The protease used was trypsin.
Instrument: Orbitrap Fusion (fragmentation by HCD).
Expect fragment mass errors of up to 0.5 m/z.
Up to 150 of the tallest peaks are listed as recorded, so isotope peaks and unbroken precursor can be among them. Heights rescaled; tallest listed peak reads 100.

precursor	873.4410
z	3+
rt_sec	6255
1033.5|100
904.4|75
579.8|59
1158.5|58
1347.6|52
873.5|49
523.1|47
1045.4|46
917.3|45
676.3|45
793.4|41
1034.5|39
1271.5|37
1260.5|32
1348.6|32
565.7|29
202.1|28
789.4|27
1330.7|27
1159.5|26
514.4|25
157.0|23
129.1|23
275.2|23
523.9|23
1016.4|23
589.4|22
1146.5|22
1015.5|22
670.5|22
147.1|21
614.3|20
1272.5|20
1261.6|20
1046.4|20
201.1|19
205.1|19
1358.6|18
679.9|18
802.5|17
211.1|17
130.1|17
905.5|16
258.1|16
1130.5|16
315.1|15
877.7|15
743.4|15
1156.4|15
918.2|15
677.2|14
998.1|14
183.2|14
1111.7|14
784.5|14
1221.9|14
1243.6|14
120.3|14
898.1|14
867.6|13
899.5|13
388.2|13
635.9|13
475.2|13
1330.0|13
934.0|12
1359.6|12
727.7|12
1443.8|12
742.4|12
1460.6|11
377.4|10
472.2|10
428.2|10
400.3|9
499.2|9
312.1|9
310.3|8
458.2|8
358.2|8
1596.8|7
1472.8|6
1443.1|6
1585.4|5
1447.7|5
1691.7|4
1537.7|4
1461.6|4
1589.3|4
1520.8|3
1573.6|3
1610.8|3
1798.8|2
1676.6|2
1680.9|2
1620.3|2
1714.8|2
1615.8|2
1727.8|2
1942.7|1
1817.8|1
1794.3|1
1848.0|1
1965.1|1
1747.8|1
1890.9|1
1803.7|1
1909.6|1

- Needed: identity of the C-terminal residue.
  Lysine [K].

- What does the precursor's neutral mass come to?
  The expression (m/z − 1.00728) × 3 evaluates to 2617.301 Da.

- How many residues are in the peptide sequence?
  Length: 23 residues.

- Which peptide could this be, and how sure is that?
  * TMADRNLDQLLSNLEDLSNSIQK [99%]

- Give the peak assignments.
  147.1  y1
205.1  a2
258.1  y2-17
275.2  y2
388.2  y3
458.2  y4-17
475.2  y4
523.1  b9(2+)
579.8  b10(2+)
589.4  y5
676.3  y6
677.2  y6 iso1
679.9  b12(2+)
784.5  b14-18(2+)
789.4  y7
793.4  b14(2+)
867.6  parent-18(3+)
904.4  y8
905.5  y8 iso1
917.3  b8
918.2  b8 iso1
1015.5  b18(2+) or y9-18
1016.4  y9-17
1033.5  y9
1034.5  y9 iso1
1045.4  b9
1046.4  b9 iso1
1130.5  a10
1146.5  y10
1158.5  b10
1159.5  b10 iso1
1260.5  y11
1261.6  y11 iso1
1271.5  b11
1272.5  b11 iso1
1347.6  y12
1348.6  y12 iso1
1358.6  b12
1359.6  b12 iso1
1460.6  y13
1461.6  y13 iso1
1472.8  b13
1573.6  y14
1714.8  b15
1798.8  y16-18

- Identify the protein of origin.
  Coiled-coil domain-containing protein 28B (Ccdc28b, Q8CEG5), residues 163 to 185.